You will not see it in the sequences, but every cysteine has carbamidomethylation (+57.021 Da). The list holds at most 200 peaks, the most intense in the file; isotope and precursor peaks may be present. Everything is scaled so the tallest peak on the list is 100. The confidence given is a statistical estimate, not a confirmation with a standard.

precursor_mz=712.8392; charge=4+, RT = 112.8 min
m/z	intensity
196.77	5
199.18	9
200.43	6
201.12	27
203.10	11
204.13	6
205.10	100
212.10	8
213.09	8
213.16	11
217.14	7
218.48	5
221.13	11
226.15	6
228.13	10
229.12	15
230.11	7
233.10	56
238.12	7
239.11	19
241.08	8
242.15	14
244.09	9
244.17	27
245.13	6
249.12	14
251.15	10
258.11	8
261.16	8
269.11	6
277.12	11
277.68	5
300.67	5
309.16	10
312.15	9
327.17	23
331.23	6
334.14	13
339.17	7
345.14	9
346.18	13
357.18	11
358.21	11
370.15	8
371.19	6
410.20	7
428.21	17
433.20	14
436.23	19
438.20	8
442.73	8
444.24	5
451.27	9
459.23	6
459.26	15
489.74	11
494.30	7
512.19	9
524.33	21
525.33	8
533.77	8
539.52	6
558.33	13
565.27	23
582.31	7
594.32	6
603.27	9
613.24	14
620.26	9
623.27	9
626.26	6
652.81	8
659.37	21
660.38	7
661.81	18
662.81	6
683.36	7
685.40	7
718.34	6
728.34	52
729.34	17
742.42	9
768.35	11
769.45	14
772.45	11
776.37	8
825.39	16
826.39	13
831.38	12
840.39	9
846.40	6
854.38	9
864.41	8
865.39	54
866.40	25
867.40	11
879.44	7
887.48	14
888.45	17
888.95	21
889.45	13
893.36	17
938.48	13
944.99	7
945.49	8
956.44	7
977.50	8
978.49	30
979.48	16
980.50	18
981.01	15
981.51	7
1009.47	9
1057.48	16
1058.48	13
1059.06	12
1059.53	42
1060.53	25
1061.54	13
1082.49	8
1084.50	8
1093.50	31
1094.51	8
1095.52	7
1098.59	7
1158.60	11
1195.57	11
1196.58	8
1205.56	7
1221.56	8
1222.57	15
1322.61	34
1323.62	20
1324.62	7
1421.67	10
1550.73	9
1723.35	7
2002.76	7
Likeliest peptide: TMLVTHMQDLQEVTQDLHYENFR (confident, 99%)
Formula: C123H190N34O40S2; Calculated monoisotopic mass: 2847.3320 Da; Precursor error: -1.5 ppm; Matched intensity: 40%; Species: Dicentrarchus labrax; Neutral mass: 2847.328 Da
Peaks accounted for: 436.23 (y3), 565.27 (y4), 728.34 (y5), 865.39 (y6), 433.20 (y6(2+)), 978.49 (y7), 489.74 (y7(2+)), 1093.50 (y8), 1221.56 (y9), 1322.61 (y10), 661.81 (y10(2+)), 1421.67 (y11), 1550.73 (y12), 768.35 (y18(3+)), 233.10 (b2), 346.18 (b3), 683.36 (b6), 1057.48 (b9), 652.81 (y10-H2O(2+)), 831.38 (y13-NH3(2+)), 1009.47 (y16-NH3(2+)), 205.10 (a2), 345.14 (int TQD), 357.18 (int QDL), 370.15 (int THM), 371.19 (int LQE), 451.27 (int LVTH), 512.19 (int HMQD), 729.34 (y5 isotope), 866.40 (y6 isotope), 867.40 (y6 2nd isotope), 979.48 (y7 isotope), 1058.48 (b9 isotope), 1094.51 (y8 isotope), 1095.52 (y8 2nd isotope), 1323.62 (y10 isotope), 1324.62 (y10 2nd isotope)

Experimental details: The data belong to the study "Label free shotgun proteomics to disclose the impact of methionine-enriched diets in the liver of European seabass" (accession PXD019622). Sample: Dicentrarchus labrax. Conditions of this sample: material: liver; time: 85 days of feeding. For digestion, trypsin was used. MS/MS acquired on Q Exactive.